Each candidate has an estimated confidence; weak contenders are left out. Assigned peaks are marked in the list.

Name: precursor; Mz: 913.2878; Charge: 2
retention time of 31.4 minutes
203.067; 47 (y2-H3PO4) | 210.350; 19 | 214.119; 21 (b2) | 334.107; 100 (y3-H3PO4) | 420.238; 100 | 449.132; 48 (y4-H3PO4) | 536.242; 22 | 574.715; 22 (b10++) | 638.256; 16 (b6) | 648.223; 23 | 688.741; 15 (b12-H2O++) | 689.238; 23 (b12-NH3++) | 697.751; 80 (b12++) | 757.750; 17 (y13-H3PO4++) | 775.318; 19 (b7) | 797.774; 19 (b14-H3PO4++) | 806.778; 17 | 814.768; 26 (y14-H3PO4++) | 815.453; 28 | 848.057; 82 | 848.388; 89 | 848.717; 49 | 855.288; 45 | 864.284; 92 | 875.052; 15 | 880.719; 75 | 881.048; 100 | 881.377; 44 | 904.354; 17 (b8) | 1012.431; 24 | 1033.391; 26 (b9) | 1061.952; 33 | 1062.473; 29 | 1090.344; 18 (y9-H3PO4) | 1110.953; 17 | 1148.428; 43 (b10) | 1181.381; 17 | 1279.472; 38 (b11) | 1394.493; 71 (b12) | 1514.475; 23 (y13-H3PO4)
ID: VNGDDHHEEDMDMS[+79.9663]D
Probability: 0.99
Mods: phosphorylation on S14; Explained intensity: 43%; Backbone bonds with an ion: 8 of 14; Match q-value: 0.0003; Species: Homo sapiens; Residues whose order the peaks leave open: V1-N2, G3-H6, M13-D15

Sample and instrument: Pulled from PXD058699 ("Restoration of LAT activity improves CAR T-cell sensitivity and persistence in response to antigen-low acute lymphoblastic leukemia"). The biological source of the sample is Homo sapiens. Recorded for this sample: strain: Jurkat (CD22BBz CAR clone) co-incubated with NALM6; material: cells; time: 15 min co-incubation; extract: phosphopeptides (TiO2 and Fe-NTA enrichment); fraction: high pH fraction 5. Peptides were produced with trypsin as the protease. Spectra were acquired by HCD fragmentation; the instrument was Q Exactive HF-X.